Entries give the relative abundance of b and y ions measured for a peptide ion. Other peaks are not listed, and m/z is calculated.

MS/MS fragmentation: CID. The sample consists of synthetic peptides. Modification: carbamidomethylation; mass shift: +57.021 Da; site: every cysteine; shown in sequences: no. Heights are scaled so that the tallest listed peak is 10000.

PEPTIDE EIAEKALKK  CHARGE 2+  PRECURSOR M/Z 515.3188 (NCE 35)
    147.113 , 1010 (y1)
    243.134 , 2020 (b2)
    275.208 , 1616 (y2)
    314.171 , 707 (b3)
    358.737 , 606 (y6^2+)
    388.292 , 1313 (y3)
    394.255 , 6567 (y7^2+)
    442.266 , 1919 (b8^2+)
    443.214 , 2827 (b4)
    450.797 , 3940 (y8^2+)
    459.329 , 3838 (y4)
    571.309 , 404 (b5)
    587.424 , 5151 (y5)
    642.346 , 1616 (b6)
    716.466 , 2524 (y6)
    755.430 , 4646 (b7)
    787.504 , 10000 (y7)
    883.525 , 8989 (b8)
    900.588 , 303 (y8)

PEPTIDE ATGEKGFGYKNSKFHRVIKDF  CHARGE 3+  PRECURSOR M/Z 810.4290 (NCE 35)
    281.113 , 213 (y2)
    359.156 , 638 (b4)
    409.208 , 1490 (y3)
    487.251 , 213 (b5)
    522.292 , 426 (y4)
    544.273 , 213 (b6)
    577.285 , 426 (b11^2+)
    621.361 , 638 (y5)
    638.862 , 851 (y10^2+)
    684.849 , 2340 (b13^2+)
    691.341 , 2553 (b7)
    695.883 , 1277 (y11^2+)
    748.362 , 426 (b8)
    758.383 , 638 (b14^2+)
    759.931 , 426 (y12^2+)
    777.462 , 3192 (y6)
    826.913 , 1064 (b15^2+)
    841.462 , 213 (y13^2+)
    869.973 , 2340 (y14^2+)
    904.963 , 1064 (b16^2+)
    911.426 , 638 (b9)
    914.521 , 1916 (y7)
    943.507 , 1277 (y15^2+)
    954.497 , 1490 (b17^2+)
    972.018 , 10000 (y16^2+)
    1011.039 , 6597 (b18^2+)
    1036.065 , 4255 (y17^2+)
    1039.521 , 638 (b10)
    1061.589 , 2766 (y8)
    1075.087 , 851 (b19^2+)
    1100.587 , 638 (y18^2+)
    1129.097 , 2766 (y19^2+)
    1189.684 , 213 (y9)
    1276.716 , 426 (y10)

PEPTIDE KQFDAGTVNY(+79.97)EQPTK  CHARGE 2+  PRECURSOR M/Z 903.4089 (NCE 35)
    257.161 , 100 (b2)
    345.213 , 4199 (y3)
    404.229 , 700 (b3)
    473.272 , 1300 (y4)
    519.256 , 4900 (b4)
    529.731 , 100 (y8^2+)
    580.255 , 200 (y9^2+)
    590.293 , 2000 (b5)
    602.314 , 1200 (y5)
    602.755 , 300 (b10^2+)
    644.284 , 100 (y11^2+)
    647.315 , 1000 (b6)
    667.277 , 400 (b11^2+)
    701.798 , 300 (y12^2+)
    731.306 , 400 (b12^2+)
    748.362 , 800 (b7)
    775.332 , 300 (y13^2+)
    779.832 , 200 (b13^2+)
    830.356 , 3101 (b14^2+)
    839.361 , 3000 (y14^2+)
    845.344 , 3201 (y6)
    847.431 , 2600 (b8)
    959.387 , 5400 (y7)
    961.474 , 1100 (b9)
    1058.455 , 3000 (y8)
    1159.503 , 2100 (y9)
    1204.503 , 700 (b10)
    1216.525 , 5498 (y10)
    1287.562 , 10000 (y11)
    1333.546 , 2700 (b11)
    1402.589 , 2800 (y12)
    1461.605 , 7100 (b12)
    1549.657 , 3999 (y13)
    1659.705 , 200 (b14)
    1677.716 , 100 (y14)

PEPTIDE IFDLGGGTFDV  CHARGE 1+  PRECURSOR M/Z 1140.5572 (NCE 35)
    376.187 , 600 (b3)
    481.229 , 400 (y4)
    489.271 , 600 (b4)
    538.251 , 100 (y5)
    546.292 , 500 (b5)
    595.272 , 500 (y6)
    603.314 , 1700 (b6)
    652.294 , 1801 (y7)
    660.335 , 900 (b7)
    761.383 , 4099 (b8)
    765.378 , 3000 (y8)
    880.405 , 3301 (y9)
    908.451 , 5200 (b9)
    1023.478 , 10000 (b10)
    1027.473 , 900 (y10)

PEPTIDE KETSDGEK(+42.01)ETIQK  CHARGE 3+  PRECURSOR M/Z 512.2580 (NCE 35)
    147.113 , 700 (y1)
    258.145 , 1000 (b2)
    275.171 , 1300 (y2)
    309.676 , 900 (y5^2+)
    359.193 , 700 (b3)
    374.161 , 1100 (b7^2+)
    388.255 , 1400 (y3)
    394.729 , 5698 (y6^2+)
    446.225 , 400 (b4)
    459.214 , 7300 (b8^2+)
    487.761 , 1100 (y8^2+)
    489.303 , 3899 (y4)
    523.735 , 1600 (b9^2+)
    545.275 , 100 (y9^2+)
    561.251 , 1200 (b5)
    574.259 , 1400 (b10^2+)
    588.791 , 200 (y10^2+)
    618.346 , 8198 (y5)
    630.801 , 1801 (b11^2+)
    639.315 , 500 (y11^2+)
    694.831 , 10000 (b12^2+)
    703.836 , 300 (y12^2+)
    747.316 , 2400 (b7)
    788.451 , 1801 (y6)
    917.494 , 600 (y7)
    1147.511 , 100 (b10)
    1260.595 , 200 (b11)

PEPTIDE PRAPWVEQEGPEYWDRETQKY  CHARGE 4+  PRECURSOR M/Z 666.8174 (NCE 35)
    254.161 , 300 (b2)
    304.669 , 400 (b5^2+)
    310.176 , 100 (y2)
    325.198 , 200 (b3)
    354.203 , 1400 (b6^2+)
    412.717 , 200 (y6^2+)
    418.724 , 2100 (b7^2+)
    422.251 , 200 (b4)
    438.235 , 100 (y3)
    470.230 , 200 (y7^2+)
    482.754 , 5601 (b8^2+)
    505.569 , 1000 (y11^3+)
    524.576 , 500 (y12^3+)
    539.282 , 300 (y4)
    547.275 , 4600 (b9^2+)
    563.270 , 700 (y8^2+)
    567.590 , 800 (y13^3+)
    575.786 , 2100 (b10^2+)
    608.330 , 2200 (b5)
    610.276 , 2700 (y14^3+)
    624.312 , 400 (b11^2+)
    644.801 , 800 (y9^2+)
    653.290 , 600 (y15^3+)
    686.313 , 400 (y16^3+)
    688.833 , 200 (b12^2+)
    707.399 , 2500 (b6)
    709.323 , 600 (y10^2+)
    743.012 , 100 (b18^3+)
    748.340 , 300 (y17^3+)
    757.849 , 4399 (y11^2+)
    770.365 , 100 (b13^2+)
    780.690 , 400 (y18^3+)
    785.698 , 300 (b19^3+)
    786.360 , 10000 (y12^2+)
    804.369 , 500 (y19^3+)
    824.426 , 500 (y6)
    828.396 , 600 (b20^3+)
    836.441 , 1300 (b7)
    850.881 , 6802 (y13^2+)
    856.403 , 200 (y20^3+)
    863.405 , 200 (b14^2+)
    914.910 , 5200 (y14^2+)
    964.500 , 300 (b8)
    979.432 , 4500 (y15^2+)
    1028.966 , 200 (y16^2+)
    1063.490 , 100 (b17^2+)
    1093.542 , 100 (b9)
    1150.564 , 100 (b10)

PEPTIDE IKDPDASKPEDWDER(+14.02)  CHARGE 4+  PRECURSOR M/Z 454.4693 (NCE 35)
    159.592 , 100 (y2^2+)
    189.135 , 400 (y1)
    217.106 , 300 (y3^2+)
    227.637 , 100 (b4^2+)
    242.186 , 400 (b2)
    285.150 , 2500 (b5^2+)
    285.824 , 100 (b8^3+)
    310.145 , 500 (y4^2+)
    318.177 , 4600 (y2)
    320.669 , 1100 (b6^2+)
    357.213 , 800 (b3)
    364.185 , 200 (b7^2+)
    367.659 , 300 (y5^2+)
    399.531 , 1000 (b11^3+)
    416.195 , 700 (y10^3+)
    428.232 , 300 (b8^2+)
    432.180 , 100 (y6^2+)
    433.204 , 5200 (y3)
    461.558 , 200 (b12^3+)
    476.759 , 100 (b9^2+)
    480.707 , 600 (y7^2+)
    486.888 , 1300 (y12^3+)
    499.900 , 2800 (b13^3+)
    525.230 , 600 (y13^3+)
    541.280 , 400 (b10^2+)
    544.754 , 600 (y8^2+)
    567.929 , 10000 (y14^3+)
    569.293 , 1100 (b5)
    588.270 , 3401 (y9^2+)
    598.793 , 3101 (b11^2+)
    619.283 , 800 (y4)
    623.789 , 4399 (y10^2+)
    640.330 , 200 (b6)
    681.302 , 200 (y11^2+)
    691.833 , 700 (b12^2+)
    727.362 , 200 (b7)
    729.828 , 500 (y12^2+)
    734.310 , 200 (y5)
    749.346 , 300 (b13^2+)
    787.342 , 200 (y13^2+)
    960.406 , 300 (y7)